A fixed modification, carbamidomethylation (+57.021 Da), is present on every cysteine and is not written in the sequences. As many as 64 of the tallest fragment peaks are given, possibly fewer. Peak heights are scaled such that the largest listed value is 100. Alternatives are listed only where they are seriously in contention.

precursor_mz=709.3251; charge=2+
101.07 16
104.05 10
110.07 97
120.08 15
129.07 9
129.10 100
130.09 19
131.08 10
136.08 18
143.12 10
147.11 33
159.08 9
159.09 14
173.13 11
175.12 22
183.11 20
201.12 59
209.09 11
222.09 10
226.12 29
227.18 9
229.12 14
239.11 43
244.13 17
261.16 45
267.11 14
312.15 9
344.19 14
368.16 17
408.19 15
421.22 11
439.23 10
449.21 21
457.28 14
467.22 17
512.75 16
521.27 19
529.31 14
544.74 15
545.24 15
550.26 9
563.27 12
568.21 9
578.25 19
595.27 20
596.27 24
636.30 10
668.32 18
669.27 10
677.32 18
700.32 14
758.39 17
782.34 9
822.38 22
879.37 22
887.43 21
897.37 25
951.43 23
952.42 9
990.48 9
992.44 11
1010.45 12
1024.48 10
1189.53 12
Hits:
#1 EVTHEWDLM[Oxidation]NK (confidence 0.99)
Modifications: oxidation on M9 | Intensity explained: 77% | Order not fixed by the main ion series: E1-V2
Identified fragments: 147.11 -> y1, 261.16 -> y2, 408.19 -> y3, 521.27 -> y4, 636.30 -> y5, 822.38 -> y6, 951.43 -> y7, 544.74 -> y8^2, 1189.53 -> y9, 595.27 -> y9^2, 229.12 -> b2, 467.22 -> b4, 596.27 -> b5, 782.34 -> b6, 897.37 -> b7, 1010.45 -> b8, 129.10 -> y1-H2O, 130.09 -> y1-NH3, 244.13 -> y2-NH3, 344.19 -> y3-CH4SO, 457.28 -> y4-CH4SO, 758.39 -> y6-CH4SO, 887.43 -> y7-CH4SO, 1024.48 -> y8-CH4SO, 512.75 -> y8-CH4SO^2, 563.27 -> y9-CH4SO^2, 312.15 -> b3-H2O, 449.21 -> b4-H2O, 578.25 -> b5-H2O, 879.37 -> b7-H2O, 992.44 -> b8-H2O, 201.12 -> a2, 439.23 -> a4, 677.32 -> precursor-CH4SO^2, 700.32 -> precursor-H2O^2, 239.11 -> int(TH), 267.11 -> int(HE), 368.16 -> int(THE), 568.21 -> int(HEWD), 104.05 -> imm(M), 110.07 -> imm(H), 159.09 -> imm(W), 545.24 -> y8^2 iso1

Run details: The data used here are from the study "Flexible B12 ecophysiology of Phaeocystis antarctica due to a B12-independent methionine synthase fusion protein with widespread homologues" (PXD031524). The sample under study is from Phaeocystis antarctica. Peptides were produced with trypsin as the protease. Note that the instrument was Q Exactive.